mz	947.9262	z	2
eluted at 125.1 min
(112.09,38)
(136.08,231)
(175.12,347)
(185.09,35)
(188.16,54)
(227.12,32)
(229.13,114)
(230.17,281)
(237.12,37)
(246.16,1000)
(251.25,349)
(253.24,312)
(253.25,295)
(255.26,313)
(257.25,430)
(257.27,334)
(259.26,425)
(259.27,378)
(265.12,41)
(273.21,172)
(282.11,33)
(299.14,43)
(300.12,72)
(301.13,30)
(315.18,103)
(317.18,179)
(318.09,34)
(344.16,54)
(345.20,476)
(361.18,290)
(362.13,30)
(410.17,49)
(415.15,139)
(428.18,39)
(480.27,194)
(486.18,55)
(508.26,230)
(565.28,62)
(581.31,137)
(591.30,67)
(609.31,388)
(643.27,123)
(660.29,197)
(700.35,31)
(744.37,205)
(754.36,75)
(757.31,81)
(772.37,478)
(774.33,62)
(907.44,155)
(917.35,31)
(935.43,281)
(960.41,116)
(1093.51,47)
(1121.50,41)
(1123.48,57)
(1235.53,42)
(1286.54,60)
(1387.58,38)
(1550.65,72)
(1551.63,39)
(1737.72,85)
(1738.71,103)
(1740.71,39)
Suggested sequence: [TMT6plex]-DYTYYWNPSDDAR, 99%
Mods: a TMT 6/10/11-plex tag on the N-terminus
Mass error: +0.3 ppm
Matched intensity: 61%
Protein: Tetraspanin-18 (MGAL_10B049600, A0A8B6H2G9)
Location: 434-446
Species: Mytilus galloprovincialis
Observed mass: 1893.838 Da
Order taken from the database: P8-D10
Fragment annotation:
(112.09,38) <R-NH3 immonium>
(136.08,231) <Y immonium>
(175.12,347) <y1>
(185.09,35) <internal PS>
(188.16,54) <?>
(227.12,32) <?>
(229.13,114) <y2-NH3>
(230.17,281) <cleaved tag>
(237.12,37) <internal YT-CO>
(246.16,1000) <y2>
(251.25,349) <?>
(253.24,312) <?>
(253.25,295) <?>
(255.26,313) <?>
(257.25,430) <?>
(257.27,334) <?>
(259.26,425) <?>
(259.27,378) <?>
(265.12,41) <internal YT>
(273.21,172) <?>
(282.11,33) <internal PSD-H2O>
(299.14,43) <?>
(300.12,72) <internal PSD>
(301.13,30) <internal WN>
(315.18,103) <?>
(317.18,179) <?>
(318.09,34) <internal SDD>
(344.16,54) <y3-NH3>
(345.20,476) <b1>
(361.18,290) <y3>
(362.13,30) <?>
(410.17,49) <internal YTY-H2O>
(415.15,139) <internal PSDD>
(428.18,39) <internal YTY>
(480.27,194) <a2>
(486.18,55) <internal PSDDA>
(508.26,230) <b2>
(565.28,62) <?>
(581.31,137) <a3>
(591.30,67) <b3-H2O>
(609.31,388) <b3>
(643.27,123) <y6-NH3>
(660.29,197) <y6>
(700.35,31) <?>
(744.37,205) <a4>
(754.36,75) <b4-H2O>
(757.31,81) <y7-NH3>
(772.37,478) <b4>
(774.33,62) <y7>
(907.44,155) <a5>
(917.35,31) <?>
(935.43,281) <b5>
(960.41,116) <y8>
(1093.51,47) <?>
(1121.50,41) <?>
(1123.48,57) <y9>
(1235.53,42) <?>
(1286.54,60) <y10>
(1387.58,38) <?>
(1550.65,72) <y12>
(1551.63,39) <?>
(1737.72,85) <?>
(1738.71,103) <?>
(1740.71,39) <?>

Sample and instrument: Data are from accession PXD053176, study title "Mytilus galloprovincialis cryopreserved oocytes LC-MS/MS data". The sample was taken from Mytilus galloprovincialis. Sample conditions: material: oocytes; multiplexed conditions: seawater control, DMSO 1.5 M, ethylene glycol 1.5 M, each cryoprotectant with flash freezing or monitored slow freezing; fraction: 3. The protein sample was treated with trypsin for digestion. Acquisition was done on LTQ Orbitrap Elite.